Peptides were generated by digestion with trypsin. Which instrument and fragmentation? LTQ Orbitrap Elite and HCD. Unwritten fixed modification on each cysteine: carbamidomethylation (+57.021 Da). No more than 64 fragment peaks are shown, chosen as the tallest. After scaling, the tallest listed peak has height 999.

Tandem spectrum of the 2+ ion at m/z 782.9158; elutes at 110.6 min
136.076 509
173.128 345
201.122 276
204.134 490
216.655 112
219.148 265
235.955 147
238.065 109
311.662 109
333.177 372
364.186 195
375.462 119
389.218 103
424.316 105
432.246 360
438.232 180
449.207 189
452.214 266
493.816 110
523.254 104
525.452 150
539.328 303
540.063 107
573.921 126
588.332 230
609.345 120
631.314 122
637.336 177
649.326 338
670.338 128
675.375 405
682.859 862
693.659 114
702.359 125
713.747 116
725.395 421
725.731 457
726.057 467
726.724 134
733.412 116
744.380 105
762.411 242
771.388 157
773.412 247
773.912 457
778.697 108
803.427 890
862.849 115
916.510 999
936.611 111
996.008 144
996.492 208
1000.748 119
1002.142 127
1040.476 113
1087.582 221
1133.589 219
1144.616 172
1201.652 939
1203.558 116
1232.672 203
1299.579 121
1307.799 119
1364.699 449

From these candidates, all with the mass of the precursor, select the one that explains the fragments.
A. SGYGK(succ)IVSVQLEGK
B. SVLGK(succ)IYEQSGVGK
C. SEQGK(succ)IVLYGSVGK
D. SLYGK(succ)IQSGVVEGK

It's D: SLYGK(succ)IQSGVVEGK. How many b and y ions match? 3 for A, 1 for B, 1 for C and 17 for D.

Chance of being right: 0.99
Fragment assignments:
- Y immonium, 136.076
- a2, 173.128
- b2, 201.122
- y2, 204.134
- y3, 333.177
- b3, 364.186
- y4, 432.246
- internal YGK(succ), 449.207
- y6, 588.332
- b5-18, 631.314
- b5, 649.326
- y7, 675.375
- y12^2, 682.859
- b6-18, 744.380
- b6, 762.411
- prec-18^2, 773.912
- y8, 803.427
- y9, 916.510
- b10, 1133.589
- y10, 1144.616
- y11, 1201.652
- b11, 1232.672
- y12, 1364.699